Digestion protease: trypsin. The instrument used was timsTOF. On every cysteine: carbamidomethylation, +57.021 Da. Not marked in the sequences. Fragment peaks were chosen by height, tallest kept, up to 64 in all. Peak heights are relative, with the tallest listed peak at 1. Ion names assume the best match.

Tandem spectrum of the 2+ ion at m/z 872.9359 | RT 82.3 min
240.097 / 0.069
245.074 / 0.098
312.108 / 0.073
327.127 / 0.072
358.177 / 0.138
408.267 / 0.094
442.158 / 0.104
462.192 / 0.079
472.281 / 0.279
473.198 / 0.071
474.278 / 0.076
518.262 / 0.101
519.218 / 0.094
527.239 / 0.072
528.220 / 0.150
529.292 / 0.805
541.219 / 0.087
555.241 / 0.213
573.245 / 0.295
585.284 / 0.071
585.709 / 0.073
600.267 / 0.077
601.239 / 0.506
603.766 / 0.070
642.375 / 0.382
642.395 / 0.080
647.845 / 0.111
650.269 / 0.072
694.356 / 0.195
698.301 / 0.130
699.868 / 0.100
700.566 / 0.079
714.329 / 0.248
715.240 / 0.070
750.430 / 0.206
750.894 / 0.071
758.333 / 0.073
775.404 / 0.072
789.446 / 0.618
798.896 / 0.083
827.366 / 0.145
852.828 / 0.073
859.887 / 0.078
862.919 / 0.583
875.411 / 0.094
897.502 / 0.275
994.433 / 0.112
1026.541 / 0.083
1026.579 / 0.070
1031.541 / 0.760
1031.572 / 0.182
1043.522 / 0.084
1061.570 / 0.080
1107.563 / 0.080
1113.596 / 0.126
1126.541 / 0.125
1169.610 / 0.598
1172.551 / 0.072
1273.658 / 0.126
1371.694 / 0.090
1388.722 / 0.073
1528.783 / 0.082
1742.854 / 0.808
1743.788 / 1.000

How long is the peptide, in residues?
15 residues long.

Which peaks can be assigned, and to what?
y5 = 529.292; y6 +L = 642.375; y7 +F = 789.446; y9 +NQ = 1031.541; y11 +EI = 1273.658; y12(2+) +N = 694.356; y13(2+) +L = 750.894; b2 +DE = 245.074; b5 +LNE = 601.239; b6 +I = 714.329

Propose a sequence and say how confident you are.
DELNEINQFLGPVEK
Confidence in the match: 99%
Probably mixed in: QSEDLGSQFTEIFIK [z=2] - b5 = 573.245; y6 = 750.430; y7 = 897.502; y10 = 1169.610